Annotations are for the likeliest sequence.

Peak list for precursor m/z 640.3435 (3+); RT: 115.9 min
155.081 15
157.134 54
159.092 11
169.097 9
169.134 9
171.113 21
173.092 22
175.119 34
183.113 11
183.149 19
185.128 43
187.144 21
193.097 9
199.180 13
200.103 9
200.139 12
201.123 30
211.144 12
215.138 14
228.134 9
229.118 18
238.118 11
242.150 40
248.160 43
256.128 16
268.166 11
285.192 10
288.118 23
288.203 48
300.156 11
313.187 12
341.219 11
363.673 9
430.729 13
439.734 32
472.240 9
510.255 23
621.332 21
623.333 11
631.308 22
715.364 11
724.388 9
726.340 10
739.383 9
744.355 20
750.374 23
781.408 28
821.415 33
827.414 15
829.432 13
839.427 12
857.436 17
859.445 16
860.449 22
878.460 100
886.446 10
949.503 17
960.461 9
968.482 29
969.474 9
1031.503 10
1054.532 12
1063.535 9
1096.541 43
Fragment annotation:
248.160  y2+
510.255  y4+
724.388  y6+
781.408  y7+
878.460  y8+
439.734  y8++
949.503  y9+
173.092  b2+
288.118  b3+
472.240  b5+
744.355  b8+
857.436  b9+
860.449  y8-H2O+
430.729  y8-H2O++
155.081  b2-H2O+
726.340  b8-H2O+
839.427  b9-H2O+
238.118  int. PGT-H2O
256.128  int. PGT
300.156  int. ADL
313.187  int. LAQ
631.308  int. PGTLFD
Assignment: TADLAQSGLLAPGTLFDTK, almost certain
PTMs: none
Error: +2.0 ppm
Cleavages seen: 11 of 18
Species: Ruegeria pomeroyi
Observed mass: 1918.009 Da
Stretches of unproven order: T1-A2, L4-A5, Q6-G8, T14-L15, F16-D17, T18-K19

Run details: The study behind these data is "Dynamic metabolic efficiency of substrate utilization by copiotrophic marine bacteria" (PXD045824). The study covers Alteromonas macleodii and Ruegeria pomeroyi DSS-3. Digestion of the proteins employed trypsin. Which instrument? Orbitrap Fusion.